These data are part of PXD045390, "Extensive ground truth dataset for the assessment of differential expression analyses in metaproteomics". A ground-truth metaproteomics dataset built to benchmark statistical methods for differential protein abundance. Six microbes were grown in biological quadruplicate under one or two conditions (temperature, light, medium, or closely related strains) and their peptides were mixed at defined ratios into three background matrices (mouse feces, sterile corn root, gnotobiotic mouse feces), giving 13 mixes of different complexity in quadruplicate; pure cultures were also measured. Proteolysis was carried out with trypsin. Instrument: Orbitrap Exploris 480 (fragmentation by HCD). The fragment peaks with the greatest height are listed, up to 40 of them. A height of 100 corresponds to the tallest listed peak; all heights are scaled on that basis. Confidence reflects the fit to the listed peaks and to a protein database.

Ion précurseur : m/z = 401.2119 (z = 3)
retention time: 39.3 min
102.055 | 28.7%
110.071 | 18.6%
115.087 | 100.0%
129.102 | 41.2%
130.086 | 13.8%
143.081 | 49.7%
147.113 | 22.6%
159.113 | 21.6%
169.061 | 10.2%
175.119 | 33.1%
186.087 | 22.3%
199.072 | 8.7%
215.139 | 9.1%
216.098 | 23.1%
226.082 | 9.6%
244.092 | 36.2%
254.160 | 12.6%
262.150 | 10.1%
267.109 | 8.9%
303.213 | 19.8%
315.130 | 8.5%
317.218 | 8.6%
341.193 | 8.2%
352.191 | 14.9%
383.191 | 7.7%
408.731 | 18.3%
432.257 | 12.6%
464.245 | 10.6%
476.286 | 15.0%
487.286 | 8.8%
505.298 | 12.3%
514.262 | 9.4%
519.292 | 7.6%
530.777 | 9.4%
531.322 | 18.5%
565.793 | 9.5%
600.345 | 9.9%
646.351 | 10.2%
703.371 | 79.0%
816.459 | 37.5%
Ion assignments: [(115.087, "a2"), (703.371, "y6"), (143.081, "b2"), (816.459, "y7"), (244.092, "int(NE)"), (175.119, "y1"), (102.055, "immonium E"), (216.098, "int(NE-CO)"), (186.087, "int(AN)"), (303.213, "y2"), (531.322, "y4"), (408.731, "y7²⁺"), (352.191, "y6²⁺"), (432.257, "y3"), (464.245, "y8-H2O²⁺"), (646.351, "y5"), (226.082, "int(NE-H2O)"), (565.793, "y10²⁺"), (514.262, "b10²⁺"), (315.130, "int(ANE)")]
Best candidate: AANELGDVEKR
Chance of being right: 0.99
PTMs: none | Theoretical neutral mass: 1200.6099 Da | Error: +3.3 ppm | Cleavages seen: 9 of 10 | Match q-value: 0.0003 | Source protein: Transmembrane protein (RL2689, Q1MFU5) | Residues: 15-25 | Precursor neutral mass: 1200.614 Da | Residues whose order the peaks leave open: N3-E4